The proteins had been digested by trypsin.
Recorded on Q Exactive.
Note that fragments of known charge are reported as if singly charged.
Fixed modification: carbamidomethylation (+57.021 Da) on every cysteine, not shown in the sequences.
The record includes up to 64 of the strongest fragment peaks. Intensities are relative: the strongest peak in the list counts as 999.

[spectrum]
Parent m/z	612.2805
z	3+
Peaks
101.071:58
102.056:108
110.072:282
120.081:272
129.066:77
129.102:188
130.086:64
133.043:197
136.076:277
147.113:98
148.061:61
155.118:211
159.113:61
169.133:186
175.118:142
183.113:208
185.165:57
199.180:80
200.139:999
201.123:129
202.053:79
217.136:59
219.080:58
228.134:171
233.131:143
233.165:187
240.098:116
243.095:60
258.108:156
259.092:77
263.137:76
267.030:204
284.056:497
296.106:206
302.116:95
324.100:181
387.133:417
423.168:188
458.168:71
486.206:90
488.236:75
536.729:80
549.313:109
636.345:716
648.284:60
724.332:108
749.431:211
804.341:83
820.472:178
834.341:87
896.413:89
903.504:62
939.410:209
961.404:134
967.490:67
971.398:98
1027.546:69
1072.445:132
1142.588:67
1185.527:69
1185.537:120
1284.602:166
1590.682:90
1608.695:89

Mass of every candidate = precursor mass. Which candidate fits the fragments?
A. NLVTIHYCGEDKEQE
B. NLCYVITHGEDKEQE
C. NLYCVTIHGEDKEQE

Chosen: B (NLCYVITHGEDKEQE).

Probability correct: 99%
Ions assigned: 148.061 -> y1, 648.284 -> y5, 834.341 -> y7, 971.398 -> y8, 486.206 -> y8(2+), 1072.445 -> y9, 536.729 -> y9(2+), 1185.537 -> y10, 1284.602 -> y11, 724.332 -> y12(2+), 804.341 -> y13(2+), 228.134 -> b2, 258.108 -> y2-H2O, 259.092 -> y2-NH3, 1590.682 -> y13-NH3, 200.139 -> a2, 423.168 -> internal-CYV, 101.071 -> immonium Q, 102.056 -> immonium E, 110.072 -> immonium H, 133.043 -> immonium C(cam), 136.076 -> immonium Y